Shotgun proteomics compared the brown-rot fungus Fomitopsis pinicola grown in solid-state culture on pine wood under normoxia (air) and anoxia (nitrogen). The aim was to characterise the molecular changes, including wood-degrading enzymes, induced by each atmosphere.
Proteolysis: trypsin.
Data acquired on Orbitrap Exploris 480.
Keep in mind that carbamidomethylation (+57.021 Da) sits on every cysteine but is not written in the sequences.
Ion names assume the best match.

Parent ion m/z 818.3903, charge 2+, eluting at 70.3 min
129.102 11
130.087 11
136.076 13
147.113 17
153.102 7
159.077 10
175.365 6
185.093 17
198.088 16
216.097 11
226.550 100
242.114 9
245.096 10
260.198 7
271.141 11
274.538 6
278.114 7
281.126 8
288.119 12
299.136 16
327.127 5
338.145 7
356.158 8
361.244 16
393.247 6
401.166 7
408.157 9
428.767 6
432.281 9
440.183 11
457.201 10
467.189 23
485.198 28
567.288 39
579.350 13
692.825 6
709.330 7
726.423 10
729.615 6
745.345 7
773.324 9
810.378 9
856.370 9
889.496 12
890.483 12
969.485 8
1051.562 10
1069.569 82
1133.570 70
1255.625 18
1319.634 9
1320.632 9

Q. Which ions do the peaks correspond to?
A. 129.102 [y1-H2O], 130.087 [y1-NH3], 136.076 [immonium Y], 147.113 [y1], 198.088 [b3-H2O], 216.097 [b3], 260.198 [y2], 288.119 [internal TGE], 299.136 [b4-H2O], 356.158 [b5-H2O], 361.244 [y3], 408.157 [internal PM[Oxidation]Y], 432.281 [y4], 485.198 [b6-H2O], 567.288 [y9++], 579.350 [y5], 726.423 [y6], 1069.569 [y9-CH4SO], 1133.570 [y9], 1319.634 [y11], 1320.632 [y11 13C]

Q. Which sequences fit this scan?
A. GGTTGEPM[Oxidation]YFFATIK
Reliability: 0.99
Next best: none found

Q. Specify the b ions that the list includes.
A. b3.

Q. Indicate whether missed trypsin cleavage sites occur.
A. Count: 0.